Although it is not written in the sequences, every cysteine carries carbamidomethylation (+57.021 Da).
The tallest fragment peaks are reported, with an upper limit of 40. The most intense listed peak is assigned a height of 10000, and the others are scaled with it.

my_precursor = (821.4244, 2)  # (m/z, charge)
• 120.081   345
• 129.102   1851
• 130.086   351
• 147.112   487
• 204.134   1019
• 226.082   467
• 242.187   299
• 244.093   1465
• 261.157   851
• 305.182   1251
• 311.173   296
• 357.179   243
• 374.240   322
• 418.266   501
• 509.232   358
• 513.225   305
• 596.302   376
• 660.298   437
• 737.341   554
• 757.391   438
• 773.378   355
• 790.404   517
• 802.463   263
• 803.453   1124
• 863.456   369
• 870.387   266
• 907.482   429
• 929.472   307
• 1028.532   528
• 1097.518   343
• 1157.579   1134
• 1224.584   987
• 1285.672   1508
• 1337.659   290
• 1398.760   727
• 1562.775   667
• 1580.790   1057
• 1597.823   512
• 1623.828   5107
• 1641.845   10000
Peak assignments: 120.081: immonium F, 129.102: y1-H2O, 130.086: y1-NH3, 147.112: y1, 204.134: y2, 226.082: b2-H2O, 244.093: b2, 305.182: y3, 357.179: b3, 418.266: y4, 596.302: b5-H2O, 929.472: y8, 1028.532: y9, 1157.579: y10, 1224.584: b10, 1285.672: y11, 1337.659: b11, 1398.760: y12, 1641.845: p
Candidates, best first:
#1 ENIKEVNIFDITGK, carrying a sodium ion in place of a proton (+21.982 Da) at an undetermined site (0.90)
Protein match: T9SS sorting signal type C domain-containing protein (SAMN05444388_1341, A0A1M5WDX0)
Measured neutral mass: 1640.834 Da

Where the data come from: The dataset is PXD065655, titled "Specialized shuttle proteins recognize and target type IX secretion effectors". The sample was obtained from Flavobacterium johnsoniae. Sample conditions: strain: CJ1827 (streptomycin-resistant derivative of ATCC 17061); material: cell lysate; medium: Casitone Yeast Extract (CYE); extract: anti-GFP co-immunoprecipitation after DSSO cross-linking. Proteolysis was carried out with trypsin. Measured on Q Exactive Plus. The software merged each recognised isotope cluster into one peak at charge 1.